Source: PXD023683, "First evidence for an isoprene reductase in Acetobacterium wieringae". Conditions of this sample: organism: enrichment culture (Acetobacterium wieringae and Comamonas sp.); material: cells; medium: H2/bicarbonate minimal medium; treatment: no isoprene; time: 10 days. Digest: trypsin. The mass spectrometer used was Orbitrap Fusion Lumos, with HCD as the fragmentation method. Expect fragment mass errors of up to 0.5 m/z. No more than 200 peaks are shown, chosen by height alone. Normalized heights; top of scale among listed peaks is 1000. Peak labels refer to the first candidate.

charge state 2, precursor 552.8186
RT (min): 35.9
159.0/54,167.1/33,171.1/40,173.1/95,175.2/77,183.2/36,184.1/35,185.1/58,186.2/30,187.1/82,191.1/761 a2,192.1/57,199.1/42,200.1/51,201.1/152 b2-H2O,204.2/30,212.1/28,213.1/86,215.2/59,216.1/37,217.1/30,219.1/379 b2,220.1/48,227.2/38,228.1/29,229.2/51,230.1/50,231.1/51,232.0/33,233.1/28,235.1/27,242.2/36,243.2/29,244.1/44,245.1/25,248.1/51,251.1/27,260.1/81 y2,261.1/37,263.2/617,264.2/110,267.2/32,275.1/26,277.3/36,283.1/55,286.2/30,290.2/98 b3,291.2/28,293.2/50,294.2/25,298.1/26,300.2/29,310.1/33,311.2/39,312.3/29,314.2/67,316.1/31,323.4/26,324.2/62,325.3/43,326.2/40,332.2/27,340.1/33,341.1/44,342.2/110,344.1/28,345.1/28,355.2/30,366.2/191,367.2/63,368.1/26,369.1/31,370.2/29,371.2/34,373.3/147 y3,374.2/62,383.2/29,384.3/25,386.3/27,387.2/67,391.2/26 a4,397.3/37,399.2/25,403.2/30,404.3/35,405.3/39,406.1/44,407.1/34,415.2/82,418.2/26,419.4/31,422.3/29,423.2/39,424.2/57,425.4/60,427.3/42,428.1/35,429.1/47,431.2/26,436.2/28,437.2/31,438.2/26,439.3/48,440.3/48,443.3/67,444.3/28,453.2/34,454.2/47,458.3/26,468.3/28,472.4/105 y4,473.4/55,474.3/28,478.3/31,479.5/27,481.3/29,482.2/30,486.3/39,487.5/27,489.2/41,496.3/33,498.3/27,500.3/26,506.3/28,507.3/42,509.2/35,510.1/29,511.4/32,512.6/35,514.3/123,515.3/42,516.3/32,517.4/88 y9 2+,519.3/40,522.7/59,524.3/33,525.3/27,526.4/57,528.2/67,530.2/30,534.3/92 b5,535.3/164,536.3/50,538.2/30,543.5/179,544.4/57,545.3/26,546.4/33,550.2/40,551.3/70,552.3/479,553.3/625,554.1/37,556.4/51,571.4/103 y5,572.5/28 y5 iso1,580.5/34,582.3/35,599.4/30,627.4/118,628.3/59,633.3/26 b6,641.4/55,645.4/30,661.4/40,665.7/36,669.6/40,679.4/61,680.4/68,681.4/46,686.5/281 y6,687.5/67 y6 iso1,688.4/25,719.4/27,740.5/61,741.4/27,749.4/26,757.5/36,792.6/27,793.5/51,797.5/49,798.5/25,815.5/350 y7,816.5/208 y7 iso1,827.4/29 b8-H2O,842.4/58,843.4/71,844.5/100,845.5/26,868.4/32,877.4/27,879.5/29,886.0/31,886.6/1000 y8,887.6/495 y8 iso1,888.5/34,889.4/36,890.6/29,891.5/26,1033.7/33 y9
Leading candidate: AFAEDVVLLK [99%]
Molecular formula: C52H85N11O15; Explained intensity: 32%; Residues whose order the peaks leave open: L9-K10